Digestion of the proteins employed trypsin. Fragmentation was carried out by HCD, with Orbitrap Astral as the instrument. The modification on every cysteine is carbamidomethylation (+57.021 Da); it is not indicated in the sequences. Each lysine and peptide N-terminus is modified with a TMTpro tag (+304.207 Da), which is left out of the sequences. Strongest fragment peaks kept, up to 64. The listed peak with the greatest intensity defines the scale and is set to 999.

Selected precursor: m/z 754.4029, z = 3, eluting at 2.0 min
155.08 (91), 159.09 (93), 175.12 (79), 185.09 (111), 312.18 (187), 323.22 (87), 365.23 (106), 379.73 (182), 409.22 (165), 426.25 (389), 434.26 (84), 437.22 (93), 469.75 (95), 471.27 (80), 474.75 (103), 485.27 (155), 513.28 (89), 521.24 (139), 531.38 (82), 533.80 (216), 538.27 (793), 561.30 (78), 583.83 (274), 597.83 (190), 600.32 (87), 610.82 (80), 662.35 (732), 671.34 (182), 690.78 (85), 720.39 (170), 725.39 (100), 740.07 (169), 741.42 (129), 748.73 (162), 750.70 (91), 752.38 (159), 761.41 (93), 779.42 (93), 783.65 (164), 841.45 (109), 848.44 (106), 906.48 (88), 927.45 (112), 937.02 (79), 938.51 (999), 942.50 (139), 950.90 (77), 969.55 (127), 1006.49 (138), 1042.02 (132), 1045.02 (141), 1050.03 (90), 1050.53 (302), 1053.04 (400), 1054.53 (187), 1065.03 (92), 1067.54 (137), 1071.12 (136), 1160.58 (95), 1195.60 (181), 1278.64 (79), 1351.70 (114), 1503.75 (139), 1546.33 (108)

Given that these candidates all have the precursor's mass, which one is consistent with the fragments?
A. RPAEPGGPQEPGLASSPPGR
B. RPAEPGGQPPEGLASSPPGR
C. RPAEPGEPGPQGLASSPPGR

The answer is A.

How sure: 99%
Fragment matches: 938.51: y10 | 662.35: b10++ | 426.25: y4 | 1050.53: y11-NH3 | 533.80: b8++ | 597.83: b9++ | 379.73: b4++ | 671.34: y7 | 1195.60: y12 | 409.22: y4-NH3 | 748.73: prec-NH3+++ | 752.38: y16++ | 485.27: b7++ | 1503.75: y16 | 1067.54: y11 | 741.42: b4-NH3 | 969.55: b7 | 185.09: internal-SP | 841.45: y9 | 469.75: y10++ | 437.22: internal-PGGPQ | 155.08: internal-PG | 513.28: y5 | 600.32: y6 | 175.12: y1